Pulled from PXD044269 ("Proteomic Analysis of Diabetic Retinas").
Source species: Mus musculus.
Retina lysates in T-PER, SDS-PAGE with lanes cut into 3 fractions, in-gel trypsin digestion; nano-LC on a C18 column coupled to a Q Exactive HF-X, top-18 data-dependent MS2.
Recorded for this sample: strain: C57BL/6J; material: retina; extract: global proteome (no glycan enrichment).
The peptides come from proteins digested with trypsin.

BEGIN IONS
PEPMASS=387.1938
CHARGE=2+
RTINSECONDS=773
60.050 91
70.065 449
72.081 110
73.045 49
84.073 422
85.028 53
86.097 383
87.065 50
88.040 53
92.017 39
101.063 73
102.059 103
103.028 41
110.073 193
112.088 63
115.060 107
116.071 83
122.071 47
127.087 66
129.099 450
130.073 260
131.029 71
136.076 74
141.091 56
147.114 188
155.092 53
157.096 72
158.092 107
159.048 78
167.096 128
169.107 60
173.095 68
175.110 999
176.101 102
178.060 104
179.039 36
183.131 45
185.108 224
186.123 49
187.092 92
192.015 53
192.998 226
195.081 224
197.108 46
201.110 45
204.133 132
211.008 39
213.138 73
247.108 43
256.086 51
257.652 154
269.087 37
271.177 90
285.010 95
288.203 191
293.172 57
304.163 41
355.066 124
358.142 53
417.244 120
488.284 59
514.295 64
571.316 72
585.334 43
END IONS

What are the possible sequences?
DSGPELR, 0.95

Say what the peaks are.
70.07 is immonium P, 86.10 is immonium L/I, 88.04 is a1, 112.09 is immonium R-17, 158.09 is y1-17, 257.65 is y4^2+, 271.18 is y2-17, 288.20 is y2, 417.24 is y3, 514.30 is y4, 571.32 is y5

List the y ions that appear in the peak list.
y2, y3, y4 and y5.